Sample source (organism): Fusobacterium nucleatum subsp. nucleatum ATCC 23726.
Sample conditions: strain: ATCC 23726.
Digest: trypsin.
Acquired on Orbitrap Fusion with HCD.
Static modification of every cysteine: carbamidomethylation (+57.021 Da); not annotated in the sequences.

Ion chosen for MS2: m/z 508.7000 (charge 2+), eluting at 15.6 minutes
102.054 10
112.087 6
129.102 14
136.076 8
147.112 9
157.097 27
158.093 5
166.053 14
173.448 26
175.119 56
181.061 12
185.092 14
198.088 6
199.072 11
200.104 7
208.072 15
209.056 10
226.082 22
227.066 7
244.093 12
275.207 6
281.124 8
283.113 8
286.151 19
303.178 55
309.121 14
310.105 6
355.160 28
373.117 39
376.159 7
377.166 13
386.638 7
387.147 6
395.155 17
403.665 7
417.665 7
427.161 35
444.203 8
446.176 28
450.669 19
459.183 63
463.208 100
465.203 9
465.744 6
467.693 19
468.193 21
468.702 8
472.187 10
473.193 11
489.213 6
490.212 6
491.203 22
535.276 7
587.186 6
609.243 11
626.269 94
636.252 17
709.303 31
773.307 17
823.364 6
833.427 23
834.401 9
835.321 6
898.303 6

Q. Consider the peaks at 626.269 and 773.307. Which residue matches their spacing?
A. The gap amounts to 147.038; the matching residue is methionine (M) with oxidation at residue mass 147.035.

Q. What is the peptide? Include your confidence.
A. ENM(ox)YCQR
Estimated confidence: almost certain, 99%

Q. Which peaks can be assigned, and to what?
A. a1 (102.054), R-17 immonium (112.087), Y immonium (136.076), y1-17 (158.093), y1 (175.119), b2-18 (226.082), b2-17 (227.066), b2 (244.093), y2-17 (286.151), y2 (303.178), b3-18 (373.117), y3 (463.208), y4-17 (609.243), y4 (626.269), y5 (773.307)

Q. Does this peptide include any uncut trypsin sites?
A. No, none.

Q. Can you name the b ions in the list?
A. b2.

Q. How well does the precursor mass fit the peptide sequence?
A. A theoretical m/z of 508.6999 puts the error at +0.3 ppm.